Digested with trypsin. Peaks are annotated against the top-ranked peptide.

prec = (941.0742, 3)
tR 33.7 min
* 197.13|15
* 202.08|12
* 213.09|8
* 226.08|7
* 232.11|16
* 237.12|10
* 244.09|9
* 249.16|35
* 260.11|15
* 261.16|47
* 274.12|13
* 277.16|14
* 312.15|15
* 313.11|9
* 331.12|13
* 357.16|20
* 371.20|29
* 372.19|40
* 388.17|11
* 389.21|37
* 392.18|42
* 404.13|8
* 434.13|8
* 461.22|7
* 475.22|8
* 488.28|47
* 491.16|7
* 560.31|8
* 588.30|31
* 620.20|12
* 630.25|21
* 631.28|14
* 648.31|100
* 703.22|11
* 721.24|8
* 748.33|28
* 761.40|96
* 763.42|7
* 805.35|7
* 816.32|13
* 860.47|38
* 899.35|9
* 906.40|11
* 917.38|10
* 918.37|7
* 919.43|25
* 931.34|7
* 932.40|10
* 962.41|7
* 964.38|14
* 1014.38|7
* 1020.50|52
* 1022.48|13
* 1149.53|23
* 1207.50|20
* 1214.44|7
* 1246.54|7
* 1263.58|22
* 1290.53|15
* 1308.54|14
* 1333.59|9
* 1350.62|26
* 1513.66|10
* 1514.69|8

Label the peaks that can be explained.
internal PV	197.13
internal SN	202.08
internal DP	213.09
internal NE-18	226.08
internal VC[Carbamidomethyl]-28	232.11
internal NE	244.09
a2	249.16
internal VC[Carbamidomethyl]	260.11
y2	261.16
internal LC[Carbamidomethyl]	274.12
b2	277.16
internal DPV	312.15
internal SNE-18	313.11
internal SNE	331.12
internal PVC[Carbamidomethyl]	357.16
y3-18	371.20
y3-17	372.19
internal C[Carbamidomethyl]VQ	388.17
y3	389.21
b3	392.18
internal C[Carbamidomethyl]GTD	434.13
internal YDPV	475.22
y4	488.28
a5	560.31
b5	588.30
internal PVC[Carbamidomethyl]GTD	630.25
y5	648.31
b6	748.33
y6	761.40
b7	805.35
y7	860.47
b8	906.40
y8	1020.50
y9	1149.53
b11	1207.50
y10	1263.58
b12-18	1290.53
b12	1308.54
y11-17	1333.59
y11	1350.62

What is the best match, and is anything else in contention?
1. IYDPVC[Carbamidomethyl]GTDGETYSNEC[Carbamidomethyl]VLC[Carbamidomethyl]VQNK [99%]